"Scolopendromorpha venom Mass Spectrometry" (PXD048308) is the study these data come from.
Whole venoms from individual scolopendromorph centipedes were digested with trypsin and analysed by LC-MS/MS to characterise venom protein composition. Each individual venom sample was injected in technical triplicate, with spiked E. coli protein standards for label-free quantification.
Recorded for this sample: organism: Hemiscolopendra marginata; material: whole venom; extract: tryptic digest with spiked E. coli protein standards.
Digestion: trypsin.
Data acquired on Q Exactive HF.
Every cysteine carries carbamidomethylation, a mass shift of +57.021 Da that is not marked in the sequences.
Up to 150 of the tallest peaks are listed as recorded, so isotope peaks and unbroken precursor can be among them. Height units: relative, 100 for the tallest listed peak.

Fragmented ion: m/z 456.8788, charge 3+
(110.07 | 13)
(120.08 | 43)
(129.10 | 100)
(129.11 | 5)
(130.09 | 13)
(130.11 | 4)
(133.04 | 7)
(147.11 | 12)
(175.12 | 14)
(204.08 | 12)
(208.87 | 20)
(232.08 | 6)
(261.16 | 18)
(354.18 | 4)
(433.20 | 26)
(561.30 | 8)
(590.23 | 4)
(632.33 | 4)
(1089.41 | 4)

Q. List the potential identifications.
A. {"KCADDFAKGDGGK": "confident, 99%"}

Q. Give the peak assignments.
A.
y1-H2O: 129.10
Imm-F: 120.08
y5: 433.20
y3: 261.16
y1-NH3: 130.09
CA-CO internal: 204.08
y1: 147.11
y6: 561.30
Imm-C(cam): 133.04
CA internal: 232.08
b5: 590.23
y7: 632.33
y1-H2O M+1: 130.11

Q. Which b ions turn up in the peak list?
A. b5.

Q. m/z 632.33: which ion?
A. mz=632.33; ion=y7; description=the last 7 residues (AKGDGGK), charge 1+